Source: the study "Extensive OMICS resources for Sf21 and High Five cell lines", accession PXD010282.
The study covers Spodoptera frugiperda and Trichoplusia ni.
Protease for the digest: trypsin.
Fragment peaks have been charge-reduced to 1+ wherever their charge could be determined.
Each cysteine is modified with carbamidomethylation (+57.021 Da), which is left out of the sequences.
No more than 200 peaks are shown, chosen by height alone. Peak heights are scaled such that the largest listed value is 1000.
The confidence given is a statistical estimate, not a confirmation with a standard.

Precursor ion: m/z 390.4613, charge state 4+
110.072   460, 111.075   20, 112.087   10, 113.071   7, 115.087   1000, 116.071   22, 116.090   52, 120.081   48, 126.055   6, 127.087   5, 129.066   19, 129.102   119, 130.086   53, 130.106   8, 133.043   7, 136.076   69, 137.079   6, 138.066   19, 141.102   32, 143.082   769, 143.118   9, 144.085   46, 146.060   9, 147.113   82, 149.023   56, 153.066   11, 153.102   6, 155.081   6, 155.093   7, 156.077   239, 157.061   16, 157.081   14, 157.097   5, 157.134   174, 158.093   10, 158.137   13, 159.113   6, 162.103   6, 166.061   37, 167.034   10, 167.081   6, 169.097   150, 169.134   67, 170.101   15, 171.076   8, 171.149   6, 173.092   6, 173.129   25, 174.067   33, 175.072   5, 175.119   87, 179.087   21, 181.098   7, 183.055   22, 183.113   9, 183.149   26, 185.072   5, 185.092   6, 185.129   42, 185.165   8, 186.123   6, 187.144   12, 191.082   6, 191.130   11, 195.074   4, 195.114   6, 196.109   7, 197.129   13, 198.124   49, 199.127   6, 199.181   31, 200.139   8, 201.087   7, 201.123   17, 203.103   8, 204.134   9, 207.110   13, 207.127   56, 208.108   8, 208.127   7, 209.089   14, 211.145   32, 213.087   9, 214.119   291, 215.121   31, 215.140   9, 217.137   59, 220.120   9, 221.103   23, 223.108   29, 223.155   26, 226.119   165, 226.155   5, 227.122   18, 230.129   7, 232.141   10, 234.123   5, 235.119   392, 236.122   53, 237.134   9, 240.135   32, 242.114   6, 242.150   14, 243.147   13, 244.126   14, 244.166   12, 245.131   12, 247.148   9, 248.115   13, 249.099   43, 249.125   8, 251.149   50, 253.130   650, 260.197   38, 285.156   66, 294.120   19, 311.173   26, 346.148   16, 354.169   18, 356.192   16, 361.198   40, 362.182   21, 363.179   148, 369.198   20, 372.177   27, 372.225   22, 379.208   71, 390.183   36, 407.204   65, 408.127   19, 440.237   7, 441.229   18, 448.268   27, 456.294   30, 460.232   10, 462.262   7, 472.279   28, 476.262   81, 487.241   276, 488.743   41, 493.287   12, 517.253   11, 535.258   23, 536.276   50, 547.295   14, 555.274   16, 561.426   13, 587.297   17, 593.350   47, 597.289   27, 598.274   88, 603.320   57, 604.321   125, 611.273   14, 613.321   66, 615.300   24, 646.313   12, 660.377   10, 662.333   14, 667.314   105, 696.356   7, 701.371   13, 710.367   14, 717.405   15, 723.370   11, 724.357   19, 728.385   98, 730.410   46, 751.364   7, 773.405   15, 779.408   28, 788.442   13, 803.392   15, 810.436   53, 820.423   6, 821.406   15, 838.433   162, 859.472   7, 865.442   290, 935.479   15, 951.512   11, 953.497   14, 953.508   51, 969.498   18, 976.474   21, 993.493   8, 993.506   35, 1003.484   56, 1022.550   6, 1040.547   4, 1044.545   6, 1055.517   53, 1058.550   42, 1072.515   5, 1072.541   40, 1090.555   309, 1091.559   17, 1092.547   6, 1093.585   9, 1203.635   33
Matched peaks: 156.077: y1, 253.130: y2, 487.241: y4, 244.126: y4^2, 615.300: y5, 728.385: y6, 865.442: y7, 993.506: y8, 1090.555: y9, 1203.635: y10, 143.082: b2, 214.119: b3, 285.156: b4, 356.192: b5, 138.066: y1-H2O, 235.119: y2-H2O, 372.177: y3-H2O, 598.274: y5-NH3, 976.474: y8-NH3, 488.743: y8-NH3^2, 196.109: b3-H2O, 115.087: a2, 186.123: a3, 157.134: int(AL-CO), 183.149: int(LP-CO), 185.129: int(AL), 198.124: int(PQ-CO), 211.145: int(LP), 223.155: int(HL-CO), 226.119: int(PQ), 242.150: int(LQ), 251.149: int(HL), 363.179: int(PQH), 379.208: int(QHL), 460.232: int(QPHP), 476.262: int(LPQH), 604.321: int(PQHLQ), 701.371: int(PQHLQP), 110.072: Imm-H, 111.075: Imm-H 13C, 116.090: a2 13C, 144.085: b2 13C, 157.081: y1 13C, 158.137: int(AL-CO) 13C, 199.127: int(PQ-CO) 13C, 215.121: b3 13C, 227.122: int(PQ) 13C, 236.122: y2-H2O 13C, 1091.559: y9 13C
Suggested sequence: AAAAALPQHLQPHPH (0.99)
Modified residues: none | Theoretical neutral mass: 1557.8164 Da | Error: -0.2 ppm | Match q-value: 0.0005 | Protein: SFRICE_000112 (SFRICE_000112, A0A2H1VZ07) | Protein's organism: Spodoptera frugiperda | Measured neutral mass: 1557.816 Da | Cleavage: one end was not made by the enzyme | Order taken from the database: P12-H13